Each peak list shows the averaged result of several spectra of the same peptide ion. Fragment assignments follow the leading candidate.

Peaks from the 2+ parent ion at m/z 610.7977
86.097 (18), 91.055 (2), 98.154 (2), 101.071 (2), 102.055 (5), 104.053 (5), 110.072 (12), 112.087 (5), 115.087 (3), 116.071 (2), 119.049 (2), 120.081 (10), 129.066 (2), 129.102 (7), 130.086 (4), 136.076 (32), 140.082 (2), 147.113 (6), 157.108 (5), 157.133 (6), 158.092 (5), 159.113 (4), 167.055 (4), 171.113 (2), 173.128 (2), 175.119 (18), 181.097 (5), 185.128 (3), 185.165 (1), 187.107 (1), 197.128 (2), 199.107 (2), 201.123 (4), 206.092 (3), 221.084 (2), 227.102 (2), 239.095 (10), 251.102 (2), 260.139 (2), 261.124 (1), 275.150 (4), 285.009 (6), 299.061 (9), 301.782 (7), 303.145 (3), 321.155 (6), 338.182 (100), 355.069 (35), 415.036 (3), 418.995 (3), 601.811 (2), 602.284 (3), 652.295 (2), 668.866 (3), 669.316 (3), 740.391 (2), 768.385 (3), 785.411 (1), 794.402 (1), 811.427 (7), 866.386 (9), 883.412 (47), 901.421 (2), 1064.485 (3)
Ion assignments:
y2 338.182
b7 883.412
imm. Y 136.076
y1 175.119
imm. F 120.081
b7-NH3 866.386
y2-NH3 321.155
y1-H2O 157.108
imm. R-NH3 112.087
imm. M 104.053
y1-NH3 158.092
b5 669.316
b6 768.385
b2-NH3 303.145
precursor-NH3²⁺ 602.284
y8 1064.485
a6 740.391
b5-NH3 652.295
y7 901.421
internal-AV 171.113
Best candidate: RYFMAVDYR
Estimated confidence: 0.99
Not ruled out: none
Theoretical neutral mass: 1219.5808 Da
Intensity explained: 56%
Source protein: Colicin I receptor (cirA, P17315)
Residues: 654-662
Stretches of unproven order: F3-A5

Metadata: The sample was prepared from Escherichia coli. Peptide fragmentation: HCD.